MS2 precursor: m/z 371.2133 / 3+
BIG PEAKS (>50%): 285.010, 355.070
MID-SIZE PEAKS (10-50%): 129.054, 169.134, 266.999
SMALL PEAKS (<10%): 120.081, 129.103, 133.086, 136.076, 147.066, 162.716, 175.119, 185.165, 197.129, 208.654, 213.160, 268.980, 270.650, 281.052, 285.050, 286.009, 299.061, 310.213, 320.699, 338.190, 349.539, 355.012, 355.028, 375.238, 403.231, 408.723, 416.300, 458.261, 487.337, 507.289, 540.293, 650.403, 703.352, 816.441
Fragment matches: y_1 +R at 175.119, y_3 +VE at 403.231, y_4 +H at 540.293, y_4 2+ at 270.650, y_5 +Y at 703.352, y_6 +L at 816.441, y_6 2+ at 408.723, y_7 2+ +V at 458.261, y_8 3+ +P at 338.190, b_2 +VP at 197.129, a_2 at 169.134, Y immonium at 136.076
Top candidate: VPVLYHVER (confident)
Precursor mass error: -0.5 ppm
Explained intensity: 21%
Cleavages seen: 7 of 8
Observed mass: 1110.618 Da
Order not shown by the fragments: V7-E8

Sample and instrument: Sample species: Mus musculus. Protease used: trypsin. MS instrument: Orbitrap Exploris 480 | fragmentation: HCD.